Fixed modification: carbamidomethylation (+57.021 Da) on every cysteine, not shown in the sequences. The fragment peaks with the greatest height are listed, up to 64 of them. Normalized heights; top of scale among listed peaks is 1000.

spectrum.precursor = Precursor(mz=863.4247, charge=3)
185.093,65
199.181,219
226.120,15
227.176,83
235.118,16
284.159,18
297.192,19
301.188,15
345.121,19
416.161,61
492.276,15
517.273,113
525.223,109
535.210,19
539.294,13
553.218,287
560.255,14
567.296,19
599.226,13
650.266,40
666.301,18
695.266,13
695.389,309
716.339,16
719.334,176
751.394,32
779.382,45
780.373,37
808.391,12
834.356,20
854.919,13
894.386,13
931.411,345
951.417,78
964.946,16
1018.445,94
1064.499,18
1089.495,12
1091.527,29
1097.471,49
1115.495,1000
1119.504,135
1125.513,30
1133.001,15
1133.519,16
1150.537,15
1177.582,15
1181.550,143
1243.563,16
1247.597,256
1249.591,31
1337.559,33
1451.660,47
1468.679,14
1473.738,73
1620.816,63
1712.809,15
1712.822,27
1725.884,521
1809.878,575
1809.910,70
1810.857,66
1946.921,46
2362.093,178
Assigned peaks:
185.09	int(PS)
199.18	a2
226.12	int(GPA)
227.18	b2
235.12	int(HP)
297.19	int(PAK)
345.12	int(PSC)
416.16	int(PSCA)
517.27	y4
553.22	int(PSCAH)
567.30	int(PPFGPA)
599.23	int(PSPDSD)
650.27	int(PSCAHP)
719.33	y6
751.39	a7
779.38	b7
808.39	y15^2+
834.36	y7
931.41	y8
1018.45	y9
1089.50	y20^2+
1097.47	y10-18
1115.50	y10
1133.00	y21^2+
1177.58	b11
1181.55	y22^2+
1451.66	y14-17
1468.68	y14
1712.82	y16
1809.88	y17
1946.92	y18
2362.09	y22
Rank 1: ILPSCAHPPFGPAKPSPDSDVNER (almost certain, 99%)
Calculated monoisotopic mass: 2587.2489 Da
Share of listed intensity explained: 64%
Backbone bonds with an ion: 15 of 23
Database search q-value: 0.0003
Neutral mass: 2587.252 Da

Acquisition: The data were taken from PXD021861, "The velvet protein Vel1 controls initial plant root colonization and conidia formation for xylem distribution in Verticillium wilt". The specimen is from Verticillium dahliae JR2. Sample conditions: strain: JR2; material: mycelium; medium: potato dextrose medium; time: 72 h growth; extract: GFP-Trap affinity pull-down. Protease used: trypsin. The spectra were recorded on Q Exactive HF. Fragment m/z values are singly charged equivalents where a charge could be assigned, and as recorded otherwise.